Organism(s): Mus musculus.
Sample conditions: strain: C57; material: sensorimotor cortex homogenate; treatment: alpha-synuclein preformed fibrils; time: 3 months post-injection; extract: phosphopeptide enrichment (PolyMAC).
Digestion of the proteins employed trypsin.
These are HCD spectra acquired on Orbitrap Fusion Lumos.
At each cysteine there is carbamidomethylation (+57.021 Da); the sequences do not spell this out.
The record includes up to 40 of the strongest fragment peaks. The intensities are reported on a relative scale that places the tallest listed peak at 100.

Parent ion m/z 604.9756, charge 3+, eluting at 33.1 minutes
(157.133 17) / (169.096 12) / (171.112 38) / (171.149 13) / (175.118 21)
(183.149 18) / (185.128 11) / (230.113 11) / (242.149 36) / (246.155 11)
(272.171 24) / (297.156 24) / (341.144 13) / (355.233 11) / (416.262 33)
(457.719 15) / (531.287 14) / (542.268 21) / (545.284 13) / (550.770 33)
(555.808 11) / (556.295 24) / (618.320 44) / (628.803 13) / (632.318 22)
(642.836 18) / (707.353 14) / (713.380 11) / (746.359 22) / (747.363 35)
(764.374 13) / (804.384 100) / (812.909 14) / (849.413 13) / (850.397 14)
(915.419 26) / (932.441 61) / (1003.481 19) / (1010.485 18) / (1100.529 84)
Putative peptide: AVAIETQPAQGESDAVAR (confidence 0.99)
Modified residues: none
Chemical formula: C75H125N23O29
Calculated monoisotopic mass: 1811.9014 Da
Cleavages seen: 13 of 17
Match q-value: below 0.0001
Organism: Mus musculus
Ions assigned: 175.118 = y1, 246.155 = y2, 416.262 = y4, 531.287 = y5, 618.320 = y6, 747.363 = y7, 804.384 = y8, 932.441 = y9, 1003.481 = y10, 1100.529 = y11, 550.770 = y11++, 171.112 = b2, 242.149 = b3, 355.233 = b4, 713.380 = b7, 915.419 = y9-NH3, 457.719 = y9-H2O++, 157.133 = int AI-CO, 169.096 = int PA, 185.128 = int AI, 230.113 = int TQ, 297.156 = int QPA